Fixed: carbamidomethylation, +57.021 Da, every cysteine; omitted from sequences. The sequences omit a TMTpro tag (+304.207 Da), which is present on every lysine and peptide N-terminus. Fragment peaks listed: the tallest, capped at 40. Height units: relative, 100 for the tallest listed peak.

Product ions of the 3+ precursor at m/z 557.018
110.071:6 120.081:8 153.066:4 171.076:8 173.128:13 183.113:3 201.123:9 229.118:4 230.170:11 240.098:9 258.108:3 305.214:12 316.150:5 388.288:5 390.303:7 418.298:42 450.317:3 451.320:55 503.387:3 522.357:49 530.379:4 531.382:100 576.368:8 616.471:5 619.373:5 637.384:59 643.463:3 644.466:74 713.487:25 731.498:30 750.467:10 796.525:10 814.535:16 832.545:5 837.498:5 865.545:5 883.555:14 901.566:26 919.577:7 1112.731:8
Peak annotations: {"internal LS-28": 173.128, "internal LS-18": 183.113, "internal LS": 201.123, "internal LD": 229.118, "whole tag": 305.214, "internal SLD": 316.150, "a1": 390.303, "b1": 418.298, "y1": 451.320, "a2": 503.387, "y2": 522.357, "b2": 531.382, "a3": 616.471, "y3-18": 619.373, "y3": 637.384, "b3": 644.466, "b4-18": 713.487, "b4": 731.498, "y4": 750.467, "b5-18": 814.535, "b5": 832.545, "y5": 837.498, "b6-18": 901.566, "b6": 919.577}
Match: LLLSTSLDAK
Estimated probability: 0.99
Competing matches: none in contention
Modified residues: only the fixed ones
Elemental formula: C63[13C]14H135N13[15N]4O22
Bond coverage: 9 of 9
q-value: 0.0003
Protein match: Integrator complex subunit 3 (Ints3, Q7TPD0)
Residues: 35-44
Protein's organism: Mus musculus
Precursor neutral mass: 1668.032 Da
Residues whose order the peaks leave open: none

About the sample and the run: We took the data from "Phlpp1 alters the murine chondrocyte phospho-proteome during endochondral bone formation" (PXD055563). Source organism: Mus musculus. Sample conditions: material: chondrocytes; extract: total protein (unenriched); fraction: 09. Protein digestion was performed with trypsin. Source instrument: Orbitrap Fusion Lumos.